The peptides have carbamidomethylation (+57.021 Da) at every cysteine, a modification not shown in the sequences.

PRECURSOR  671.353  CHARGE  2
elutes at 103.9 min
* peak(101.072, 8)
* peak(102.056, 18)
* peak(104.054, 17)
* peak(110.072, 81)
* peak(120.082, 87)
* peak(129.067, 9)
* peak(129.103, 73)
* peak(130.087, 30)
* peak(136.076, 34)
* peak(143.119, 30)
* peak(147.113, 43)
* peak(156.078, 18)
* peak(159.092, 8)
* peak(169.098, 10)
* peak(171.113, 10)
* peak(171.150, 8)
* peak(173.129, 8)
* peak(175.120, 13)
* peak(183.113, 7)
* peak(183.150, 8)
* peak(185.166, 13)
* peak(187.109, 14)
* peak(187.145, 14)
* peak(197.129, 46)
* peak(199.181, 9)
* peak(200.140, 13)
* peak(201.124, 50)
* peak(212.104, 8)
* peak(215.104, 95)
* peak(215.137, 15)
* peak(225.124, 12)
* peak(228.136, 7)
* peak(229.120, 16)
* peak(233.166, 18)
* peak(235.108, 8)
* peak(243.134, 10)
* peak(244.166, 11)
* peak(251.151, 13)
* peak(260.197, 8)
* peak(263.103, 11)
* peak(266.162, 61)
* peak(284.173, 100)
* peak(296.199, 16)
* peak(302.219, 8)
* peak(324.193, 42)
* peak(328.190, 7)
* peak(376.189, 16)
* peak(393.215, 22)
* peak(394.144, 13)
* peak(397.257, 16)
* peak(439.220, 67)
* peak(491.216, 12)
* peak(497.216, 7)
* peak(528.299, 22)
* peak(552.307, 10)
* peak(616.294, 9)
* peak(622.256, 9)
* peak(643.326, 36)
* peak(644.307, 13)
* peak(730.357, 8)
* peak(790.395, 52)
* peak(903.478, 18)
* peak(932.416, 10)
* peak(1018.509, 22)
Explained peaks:
ion	m/z
immonium Q	101.072
immonium M	104.054
immonium H	110.072
immonium F	120.082
y1-H2O	129.103
y1-NH3	130.087
y1	147.113
internal VD-CO	187.109
a2	197.129
internal DL-CO	201.124
internal VD	215.104
b2	225.124
internal DL	229.120
internal FD-CO	235.108
internal IH	251.151
internal FD	263.103
y2-H2O	266.162
y2	284.173
a3	296.199
b3	324.193
internal IVD	328.190
internal DLF	376.189
internal FDM	394.144
y3	397.257
b4	439.220
internal DLFD	491.216
internal DMIH	497.216
y4	528.299
b5	552.307
y5	643.326
y6	790.395
y7	903.478
y8	1018.509
Peptide call: (-17.03)-QIVDLFDMIHK (confidence 99%)
Formula: C62H96N14O17S
Share of listed intensity explained: 74%
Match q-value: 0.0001
Source protein: Citrate (Re)-synthase (cimA, A0A2C9CFY0)
Position in protein: 77-87
Taxon: Kuenenia stuttgartiensis
Precursor neutral mass: 1340.691 Da
Residues the ladder does not order: Q1-I2

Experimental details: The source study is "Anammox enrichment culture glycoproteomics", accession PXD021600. Species in the dataset: Candidatus Kuenenia stuttgartensis and Candidatus Brocadia sapporoensis. Sample details: material: enrichment culture biomass. Enzyme: trypsin. Peptides were fragmented with HCD and the spectra were recorded on Q Exactive.